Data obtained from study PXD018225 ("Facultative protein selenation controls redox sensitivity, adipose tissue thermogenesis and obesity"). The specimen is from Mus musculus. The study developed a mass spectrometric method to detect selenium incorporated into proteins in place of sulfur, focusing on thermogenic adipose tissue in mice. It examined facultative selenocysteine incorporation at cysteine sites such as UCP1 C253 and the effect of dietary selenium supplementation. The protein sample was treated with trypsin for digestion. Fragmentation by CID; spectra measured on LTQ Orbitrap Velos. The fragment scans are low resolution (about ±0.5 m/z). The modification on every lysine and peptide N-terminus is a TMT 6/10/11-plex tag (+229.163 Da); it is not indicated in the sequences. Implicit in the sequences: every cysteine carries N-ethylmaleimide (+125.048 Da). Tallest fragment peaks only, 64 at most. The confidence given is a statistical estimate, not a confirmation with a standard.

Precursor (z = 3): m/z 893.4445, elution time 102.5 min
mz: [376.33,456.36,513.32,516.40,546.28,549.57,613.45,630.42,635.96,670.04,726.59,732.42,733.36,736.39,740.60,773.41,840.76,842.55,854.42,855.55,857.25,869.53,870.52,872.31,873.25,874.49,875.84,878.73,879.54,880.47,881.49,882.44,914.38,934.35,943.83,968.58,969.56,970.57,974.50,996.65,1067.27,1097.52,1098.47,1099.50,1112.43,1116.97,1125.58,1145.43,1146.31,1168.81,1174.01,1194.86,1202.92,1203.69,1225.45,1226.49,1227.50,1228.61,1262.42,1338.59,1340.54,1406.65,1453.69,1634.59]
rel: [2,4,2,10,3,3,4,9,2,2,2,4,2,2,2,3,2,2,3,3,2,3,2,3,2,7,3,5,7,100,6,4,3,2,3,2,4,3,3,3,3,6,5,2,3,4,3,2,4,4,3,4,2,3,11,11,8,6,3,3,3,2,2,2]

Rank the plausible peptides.
LLGPEDDEELLGACHWVNGTR - very strong

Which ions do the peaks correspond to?
456.36 = b(2), 513.32 = b(3), 546.28 = y(5), 613.45 = y(10)++, 670.04 = y(11)++, 726.59 = y(12)++, 732.42 = y(6), 733.36 = y(6) 13C, 854.42 = b(6), 855.55 = y(14)++, 869.53 = y(7), 969.56 = b(7), 1067.27 = b(16)++, 1097.52 = y(8), 1225.45 = y(10), 1226.49 = y(10) 13C, 1338.59 = y(11), 1453.69 = b(11)

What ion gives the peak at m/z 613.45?
m/z 613.45 is assigned as y(10)++, that is, the last 10 residues (GACHWVNGTR), charge 2+.

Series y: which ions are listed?
y5, y6, y7, y8, y10, y11, y12 and y14.

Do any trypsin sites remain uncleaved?
Zero missed sites.